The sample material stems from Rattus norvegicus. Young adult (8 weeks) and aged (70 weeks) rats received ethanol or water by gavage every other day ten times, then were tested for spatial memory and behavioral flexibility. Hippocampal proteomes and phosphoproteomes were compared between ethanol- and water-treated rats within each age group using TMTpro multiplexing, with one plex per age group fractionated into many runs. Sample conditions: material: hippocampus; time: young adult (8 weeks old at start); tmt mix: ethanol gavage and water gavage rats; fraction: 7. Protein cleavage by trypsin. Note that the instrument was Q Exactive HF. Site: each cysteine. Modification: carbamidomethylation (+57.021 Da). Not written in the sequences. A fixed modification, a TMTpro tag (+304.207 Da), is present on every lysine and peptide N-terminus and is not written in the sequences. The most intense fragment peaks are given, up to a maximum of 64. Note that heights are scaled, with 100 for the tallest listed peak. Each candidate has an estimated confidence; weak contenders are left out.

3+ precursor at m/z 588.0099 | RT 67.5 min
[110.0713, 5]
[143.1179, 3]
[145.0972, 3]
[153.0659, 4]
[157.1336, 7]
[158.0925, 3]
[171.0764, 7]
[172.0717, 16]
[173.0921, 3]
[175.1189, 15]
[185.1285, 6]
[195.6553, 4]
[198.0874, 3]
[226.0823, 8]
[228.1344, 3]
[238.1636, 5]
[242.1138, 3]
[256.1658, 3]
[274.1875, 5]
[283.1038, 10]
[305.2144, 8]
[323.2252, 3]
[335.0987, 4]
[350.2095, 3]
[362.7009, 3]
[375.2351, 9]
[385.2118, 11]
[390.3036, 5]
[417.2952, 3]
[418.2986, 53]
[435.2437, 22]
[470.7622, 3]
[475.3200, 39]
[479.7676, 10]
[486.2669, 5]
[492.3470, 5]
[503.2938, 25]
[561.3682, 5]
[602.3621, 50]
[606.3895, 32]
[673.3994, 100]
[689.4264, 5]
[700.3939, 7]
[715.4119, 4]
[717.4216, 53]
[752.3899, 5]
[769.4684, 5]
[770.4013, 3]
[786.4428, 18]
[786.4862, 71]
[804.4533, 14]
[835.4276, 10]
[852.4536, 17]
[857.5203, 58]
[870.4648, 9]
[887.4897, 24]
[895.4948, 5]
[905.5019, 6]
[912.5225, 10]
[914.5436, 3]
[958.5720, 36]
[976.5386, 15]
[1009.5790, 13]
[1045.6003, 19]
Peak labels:
y1 +R 175.1189
y2 +V 274.1875
y3 +T 375.2351
y4 +Q 503.2938
y5 +V 602.3621
y6 +A 673.3994
y7 +L 786.4862
y8 +A 857.5203
y9 +T 958.5720
y10 +S 1045.6003
b1 +L 418.2986
b2 +G 475.3200
b4 +NQ 717.4216
b5 +S 804.4533
b6 +T 905.5019
b7 +A 976.5386
y1-NH3 158.0925
y4-NH3 486.2669
b4-NH3 700.3939
b5-H2O 786.4428
b6-H2O 887.4897
a1 390.3036
a3 561.3682
a4 689.4264
int TA-CO 145.0972
int AL-CO 157.1336
int GN 172.0717
int TA 173.0921
int AL 185.1285
int VQ 228.1344
int ALA 256.1658
cleaved tag 305.2144
Sequences that fit:
1) LGNQSTALAVQTVR - firm
Calculated mass: 1761.0069 Da
Explained intensity: 75%
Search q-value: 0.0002
Neutral mass: 1761.008 Da